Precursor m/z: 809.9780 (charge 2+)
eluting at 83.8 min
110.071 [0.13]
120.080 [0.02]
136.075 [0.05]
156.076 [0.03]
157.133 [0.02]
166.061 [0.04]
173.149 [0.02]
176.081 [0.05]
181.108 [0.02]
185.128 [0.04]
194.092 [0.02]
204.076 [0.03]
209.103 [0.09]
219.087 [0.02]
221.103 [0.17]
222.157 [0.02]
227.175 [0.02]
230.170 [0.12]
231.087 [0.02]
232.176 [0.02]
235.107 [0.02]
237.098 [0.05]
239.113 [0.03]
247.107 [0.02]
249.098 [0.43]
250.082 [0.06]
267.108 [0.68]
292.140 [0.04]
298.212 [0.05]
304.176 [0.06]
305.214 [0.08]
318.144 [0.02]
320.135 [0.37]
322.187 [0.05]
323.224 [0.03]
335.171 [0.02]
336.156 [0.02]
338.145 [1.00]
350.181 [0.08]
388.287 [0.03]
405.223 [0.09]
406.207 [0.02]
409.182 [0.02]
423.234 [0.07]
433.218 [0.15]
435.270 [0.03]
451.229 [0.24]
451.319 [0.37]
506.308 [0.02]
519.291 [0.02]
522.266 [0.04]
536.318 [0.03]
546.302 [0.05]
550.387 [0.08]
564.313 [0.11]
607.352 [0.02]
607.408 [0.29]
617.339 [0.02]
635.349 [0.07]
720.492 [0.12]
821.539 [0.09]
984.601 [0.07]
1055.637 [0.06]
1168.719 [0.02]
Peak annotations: 110.07 is Imm-H, 136.08 is Imm-Y, 157.13 is int(AL-CO), 181.11 is int(HA-CO), 185.13 is int(AL), 209.10 is int(HA), 227.18 is int(LL), 235.11 is int(AY), 239.11 is a2, 249.10 is b2-H2O, 267.11 is b2, 298.21 is int(ALL), 305.21 is cleaved tag, 318.14 is int(AYT-H2O), 320.14 is b3-H2O, 322.19 is int(HAL), 336.16 is int(AYT), 338.15 is b3, 423.23 is a4, 433.22 is b4-H2O, 435.27 is int(HALL), 451.23 is b4, 451.32 is y1, 536.32 is a5, 546.30 is b5-H2O, 550.39 is y2, 564.31 is b5, 607.35 is a6, 607.41 is y3, 617.34 is b6-H2O, 635.35 is b6, 720.49 is y4, 821.54 is y5, 984.60 is y6, 1055.64 is y7, 1168.72 is y8
Assignment: EHALLAYTLGVK(tmtpro), probability 99%
Elemental formula: C69[13C]7H124N16[15N]2O20
Calculated monoisotopic mass: 1617.9415 Da
Error: -0.0 ppm
Bonds covered: 10 of 11
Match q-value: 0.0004
Observed mass: 1617.941 Da

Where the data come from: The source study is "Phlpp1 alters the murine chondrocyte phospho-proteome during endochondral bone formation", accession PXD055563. Taxon: Mus musculus. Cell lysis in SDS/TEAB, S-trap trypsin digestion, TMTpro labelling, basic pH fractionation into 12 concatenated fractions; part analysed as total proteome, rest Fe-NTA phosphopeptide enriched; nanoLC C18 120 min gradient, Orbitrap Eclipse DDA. Sample details: material: chondrocytes; extract: total protein (unenriched); fraction: 09. Cleaved with trypsin.